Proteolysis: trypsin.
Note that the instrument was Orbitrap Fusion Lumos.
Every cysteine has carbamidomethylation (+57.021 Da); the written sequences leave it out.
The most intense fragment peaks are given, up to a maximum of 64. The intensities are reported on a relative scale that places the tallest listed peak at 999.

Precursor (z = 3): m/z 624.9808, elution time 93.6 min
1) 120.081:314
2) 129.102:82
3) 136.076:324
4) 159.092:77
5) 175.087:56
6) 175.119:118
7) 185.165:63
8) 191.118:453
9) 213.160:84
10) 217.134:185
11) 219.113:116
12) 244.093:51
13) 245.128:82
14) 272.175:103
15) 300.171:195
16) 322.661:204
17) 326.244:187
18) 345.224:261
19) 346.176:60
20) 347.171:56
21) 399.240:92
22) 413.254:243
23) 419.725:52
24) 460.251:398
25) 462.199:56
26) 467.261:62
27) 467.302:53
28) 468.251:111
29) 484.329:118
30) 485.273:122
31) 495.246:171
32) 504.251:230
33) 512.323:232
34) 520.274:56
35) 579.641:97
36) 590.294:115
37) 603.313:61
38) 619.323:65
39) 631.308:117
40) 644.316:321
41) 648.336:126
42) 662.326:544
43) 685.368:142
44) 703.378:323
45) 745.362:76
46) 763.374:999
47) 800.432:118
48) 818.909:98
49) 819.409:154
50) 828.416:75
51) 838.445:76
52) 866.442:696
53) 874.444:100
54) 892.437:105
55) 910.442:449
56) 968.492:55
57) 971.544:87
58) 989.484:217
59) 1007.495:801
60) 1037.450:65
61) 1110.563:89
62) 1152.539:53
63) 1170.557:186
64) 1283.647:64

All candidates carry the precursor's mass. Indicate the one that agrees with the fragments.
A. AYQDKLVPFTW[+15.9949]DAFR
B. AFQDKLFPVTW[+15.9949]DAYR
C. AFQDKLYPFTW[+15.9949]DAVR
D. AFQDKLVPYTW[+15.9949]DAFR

C

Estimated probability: 0.90
Labelled peaks: 120.081 imm(F); 136.076 imm(Y); 159.092 imm(W); 175.119 y1; 191.118 a2; 217.134 int(PF-28); 219.113 b2; 244.093 int(QD); 245.128 int(PF); 322.661 y5-18(2+); 345.224 y3; 346.176 int(PFT); 347.171 b3; 460.251 y4; 462.199 b4; 485.273 int(QDKL); 495.246 y8-18(2+); 504.251 y8(2+); 520.274 int(DKLY); 590.294 b5; 644.316 y5-18; 662.326 y5; 685.368 b6-18; 703.378 b6; 745.362 y6-18; 763.374 y6; 818.909 y13-18(2+); 819.409 y13-17(2+); 838.445 a7; 866.442 b7; 892.437 y7-18; 910.442 y7; 989.484 y8-18; 1007.495 y8; 1110.563 b9; 1152.539 y9-18; 1170.557 y9; 1283.647 y10